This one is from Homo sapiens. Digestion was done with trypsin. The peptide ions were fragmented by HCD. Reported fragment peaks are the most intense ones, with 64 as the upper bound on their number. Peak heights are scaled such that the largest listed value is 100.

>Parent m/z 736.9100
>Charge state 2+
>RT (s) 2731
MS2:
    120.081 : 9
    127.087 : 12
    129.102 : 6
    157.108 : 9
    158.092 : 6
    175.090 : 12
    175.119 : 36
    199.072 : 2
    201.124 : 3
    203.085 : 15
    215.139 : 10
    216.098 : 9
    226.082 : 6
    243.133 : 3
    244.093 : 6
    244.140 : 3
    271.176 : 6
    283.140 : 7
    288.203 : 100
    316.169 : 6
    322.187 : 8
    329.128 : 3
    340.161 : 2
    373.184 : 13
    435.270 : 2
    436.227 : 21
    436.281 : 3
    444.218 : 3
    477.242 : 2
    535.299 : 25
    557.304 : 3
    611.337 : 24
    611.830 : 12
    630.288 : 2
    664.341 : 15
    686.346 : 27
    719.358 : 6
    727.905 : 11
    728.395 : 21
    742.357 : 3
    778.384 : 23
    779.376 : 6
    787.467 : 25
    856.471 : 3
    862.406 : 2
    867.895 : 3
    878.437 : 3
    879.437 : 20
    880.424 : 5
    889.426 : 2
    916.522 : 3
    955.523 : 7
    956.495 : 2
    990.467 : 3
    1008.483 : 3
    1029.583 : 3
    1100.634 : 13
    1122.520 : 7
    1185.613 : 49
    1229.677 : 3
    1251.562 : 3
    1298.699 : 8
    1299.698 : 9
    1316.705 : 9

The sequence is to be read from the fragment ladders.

The precursor at m/z 736.9100 with charge 2+ has a neutral mass of 1471.805 Da.

y ions in order from the C-terminus, measured from water plus a proton (19.018):
y1 175.119: +156.101 = R
y2 288.203: +113.084 = L/I
y? 787.467: +499.264 = a gap that this step does not resolve
y? 1029.583: +242.116 = a gap that could be E + L/I, or N + Q
y? 1100.634: +71.051 = A
y? 1229.677: +129.043 = E
y? 1316.705: +87.028 = S
From the final y ion to the full peptide (MH+): 156.11 = R

b series read N-terminus first; origin at a proton (1.007):
b2 244.140: +243.133 = a gap that could be D + K, or R + S
b3 373.184: +129.044 = E
b4 444.218: +71.034 = A
b5 557.304: +113.086 = L/I
b6 686.346: +129.042 = maybe E
b? 955.523: +269.177 = a gap that could be L/I + R
b? 1185.613: +230.090 = a gap that could be E + T, or M + V
b? 1298.699: +113.086 = L/I
Interval from the last b ion to the full peptide (MH+ less H2O): 156.10 = R

Together the steps give RSEAL<gap 129.042><gap 269.177><gap 230.090>LR, with each open stretch written as its mass. L = Leu or Ile.

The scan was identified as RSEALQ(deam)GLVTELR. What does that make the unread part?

129.042: Q(deam), 129.043 by calculation
269.177: GLV, 269.174 by calculation
230.090: TE, 230.090 by calculation
Whole peptide: calculated 1471.799 Da, measured 1471.805.

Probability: 0.99
Peak labels: 157.11 -> y1-H2O+ | 158.09 -> y1-NH3+ | 175.12 -> y1+ | 201.12 -> internal VT | 215.14 -> internal LQ(deam)-CO | 243.13 -> internal LQ(deam) | 244.14 -> b2+ | 271.18 -> y2-NH3+ | 288.20 -> y2+ | 373.18 -> b3+ | 444.22 -> b4+ | 557.30 -> b5+ | 686.35 -> b6+ | 727.91 -> precursor-H2O++ | 728.40 -> precursor-NH3++ | 787.47 -> y7+ | 955.52 -> b9+ | 1029.58 -> y9+ | 1100.63 -> y10+ | 1185.61 -> b11+ | 1229.68 -> y11+ | 1298.70 -> b12+ | 1299.70 -> b12+ isotope | 1316.71 -> y12+